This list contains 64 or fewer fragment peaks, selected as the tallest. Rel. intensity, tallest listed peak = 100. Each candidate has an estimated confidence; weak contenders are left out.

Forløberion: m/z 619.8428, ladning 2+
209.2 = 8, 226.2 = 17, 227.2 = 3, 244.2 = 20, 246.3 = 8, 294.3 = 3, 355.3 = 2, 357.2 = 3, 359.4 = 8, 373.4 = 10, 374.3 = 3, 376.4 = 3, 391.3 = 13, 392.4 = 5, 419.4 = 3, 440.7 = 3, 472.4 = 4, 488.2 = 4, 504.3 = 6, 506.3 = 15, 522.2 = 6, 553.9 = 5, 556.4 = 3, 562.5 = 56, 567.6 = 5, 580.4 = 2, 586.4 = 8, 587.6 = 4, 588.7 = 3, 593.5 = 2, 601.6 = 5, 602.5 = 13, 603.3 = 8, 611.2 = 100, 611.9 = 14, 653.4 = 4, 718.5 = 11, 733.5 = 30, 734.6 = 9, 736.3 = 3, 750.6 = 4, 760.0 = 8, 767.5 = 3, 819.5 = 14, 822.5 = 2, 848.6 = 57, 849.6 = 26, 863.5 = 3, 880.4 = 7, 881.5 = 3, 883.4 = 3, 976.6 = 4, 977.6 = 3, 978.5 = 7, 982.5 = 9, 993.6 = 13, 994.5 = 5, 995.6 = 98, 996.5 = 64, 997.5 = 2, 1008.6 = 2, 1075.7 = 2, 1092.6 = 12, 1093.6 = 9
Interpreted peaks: 246.3 -> y2, 359.4 -> y3, 472.4 -> y4, 586.4 -> y5, 733.5 -> y6, 848.6 -> y7, 995.6 -> y8, 562.5 -> y9²⁺, 244.2 -> b2, 391.3 -> b3, 506.3 -> b4, 653.4 -> b5, 767.5 -> b6, 880.4 -> b7, 993.6 -> b8, 1092.6 -> b9, 978.5 -> y8-NH3, 226.2 -> b2-H2O, 373.4 -> b3-H2O, 863.5 -> b7-NH3, 976.6 -> b8-NH3, 1075.7 -> b9-NH3, 611.2 -> precursor-H2O²⁺, 734.6 -> y6 M+1, 849.6 -> y7 M+1, 881.5 -> b7 M+1, 994.5 -> b8 M+1, 996.5 -> y8 M+1, 1093.6 -> b9 M+1
Top hit: DKFDFNIIVK
Confidence: firm
Modifications: none
Molecular formula: C59H91N13O16
Mass error: +0.3 ppm
Intensity explained: 77%
Cleavages seen: 9 of 9

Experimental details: Digestion was done with trypsin. Fragments were measured at unit resolution, so match them within 0.5 m/z.